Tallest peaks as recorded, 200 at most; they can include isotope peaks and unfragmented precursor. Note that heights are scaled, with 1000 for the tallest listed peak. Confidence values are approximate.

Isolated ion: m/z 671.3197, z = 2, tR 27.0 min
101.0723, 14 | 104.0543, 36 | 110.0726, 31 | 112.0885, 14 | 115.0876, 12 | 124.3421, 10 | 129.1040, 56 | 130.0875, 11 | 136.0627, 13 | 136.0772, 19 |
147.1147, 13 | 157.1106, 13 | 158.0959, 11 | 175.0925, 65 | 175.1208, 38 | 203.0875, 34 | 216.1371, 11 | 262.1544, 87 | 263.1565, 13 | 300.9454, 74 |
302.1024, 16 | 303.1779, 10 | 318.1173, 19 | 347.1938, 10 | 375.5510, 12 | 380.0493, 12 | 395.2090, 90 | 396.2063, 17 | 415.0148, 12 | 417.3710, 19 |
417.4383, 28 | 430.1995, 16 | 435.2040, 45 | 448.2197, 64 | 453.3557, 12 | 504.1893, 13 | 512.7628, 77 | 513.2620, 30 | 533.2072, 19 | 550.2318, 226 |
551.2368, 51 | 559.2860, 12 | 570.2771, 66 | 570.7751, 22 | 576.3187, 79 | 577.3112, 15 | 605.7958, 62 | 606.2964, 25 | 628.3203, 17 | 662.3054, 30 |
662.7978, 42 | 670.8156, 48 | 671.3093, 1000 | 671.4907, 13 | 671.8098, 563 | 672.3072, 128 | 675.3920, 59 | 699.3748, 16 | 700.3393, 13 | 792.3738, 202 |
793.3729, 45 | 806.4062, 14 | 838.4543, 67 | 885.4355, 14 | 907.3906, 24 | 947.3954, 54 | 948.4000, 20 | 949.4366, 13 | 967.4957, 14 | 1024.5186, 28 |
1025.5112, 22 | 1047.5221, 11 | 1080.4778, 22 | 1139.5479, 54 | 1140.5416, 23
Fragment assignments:
262.15  y2
576.32  y5
512.76  y9 2+
838.45  y7
570.28  y10 2+
175.09  a2
448.22  y4
605.80  y11 2+
675.39  y6
1139.55  y10
662.80  precursor-NH3 2+
175.12  y1
104.05  immonium M
203.09  b2
513.26  y9 2+ 13C
662.31  precursor-H2O 2+
1024.52  y9
606.30  y11 2+ 13C
1140.54  y10 13C
1080.48  b10
570.78  y10 2+ 13C
136.08  immonium Y
318.12  b3
302.10  internal DGE
967.50  y8
112.09  immonium R-NH3
263.16  y2 13C
157.11  y1-H2O
559.29  y5-NH3
158.10  y1-NH3
Sequences that fit:
#1 MADGEYVKGESR [confident, 99%]
Mass error: +16.2 ppm; Matched intensity: 27%; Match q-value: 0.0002

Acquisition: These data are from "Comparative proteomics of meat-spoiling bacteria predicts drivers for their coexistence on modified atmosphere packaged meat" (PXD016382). Enzyme: trypsin. Precursors were fragmented using HCD; instrument: Q Exactive HF-X.